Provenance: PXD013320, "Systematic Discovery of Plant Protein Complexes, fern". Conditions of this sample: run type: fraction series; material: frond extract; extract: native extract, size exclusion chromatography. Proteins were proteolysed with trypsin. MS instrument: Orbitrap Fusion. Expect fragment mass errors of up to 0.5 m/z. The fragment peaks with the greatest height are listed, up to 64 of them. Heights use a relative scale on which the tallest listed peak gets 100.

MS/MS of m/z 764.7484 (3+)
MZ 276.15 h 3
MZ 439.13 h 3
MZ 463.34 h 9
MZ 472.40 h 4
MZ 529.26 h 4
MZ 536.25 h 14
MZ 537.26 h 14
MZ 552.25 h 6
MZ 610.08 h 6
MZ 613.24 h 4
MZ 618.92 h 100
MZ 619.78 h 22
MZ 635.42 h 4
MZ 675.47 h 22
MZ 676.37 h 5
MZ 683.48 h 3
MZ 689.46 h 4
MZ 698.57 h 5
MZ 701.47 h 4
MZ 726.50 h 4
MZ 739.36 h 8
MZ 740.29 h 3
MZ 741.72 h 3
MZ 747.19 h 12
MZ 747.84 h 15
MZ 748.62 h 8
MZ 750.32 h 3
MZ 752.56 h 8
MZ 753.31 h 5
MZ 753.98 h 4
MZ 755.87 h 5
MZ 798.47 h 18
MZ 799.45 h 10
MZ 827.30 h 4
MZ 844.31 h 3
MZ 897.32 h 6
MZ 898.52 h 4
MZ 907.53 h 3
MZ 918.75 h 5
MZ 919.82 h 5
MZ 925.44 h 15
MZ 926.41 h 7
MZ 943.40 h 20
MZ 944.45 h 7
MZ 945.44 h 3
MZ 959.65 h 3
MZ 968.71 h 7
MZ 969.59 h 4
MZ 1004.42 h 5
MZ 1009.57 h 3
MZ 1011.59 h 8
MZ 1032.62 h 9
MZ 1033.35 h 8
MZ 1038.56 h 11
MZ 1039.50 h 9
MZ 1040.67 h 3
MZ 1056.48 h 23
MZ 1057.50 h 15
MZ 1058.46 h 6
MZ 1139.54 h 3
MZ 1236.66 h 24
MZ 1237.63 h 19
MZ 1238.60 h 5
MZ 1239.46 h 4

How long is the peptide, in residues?
A total of 19 residues.

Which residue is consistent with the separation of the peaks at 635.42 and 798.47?
It works out to 163.05, which fits tyrosine (Y) (residue mass 163.06).

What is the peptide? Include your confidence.
VWTLQESVLPQNVYFLVEK, probability 99%

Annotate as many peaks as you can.
276.15 = y2, 635.42 = y5, 798.47 = y6, 1011.59 = y8, 1139.54 = y9, 1236.66 = y10, 618.92 = y10++, 675.47 = y11++, 943.40 = b8, 1056.48 = b9, 747.84 = b13++, 959.65 = b16++, 925.44 = b8-H2O, 1038.56 = b9-H2O, 799.45 = y6 isotope, 944.45 = b8 isotope, 1039.50 = b9-H2O isotope, 1057.50 = b9 isotope, 1237.63 = y10 isotope

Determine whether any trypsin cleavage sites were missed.
None.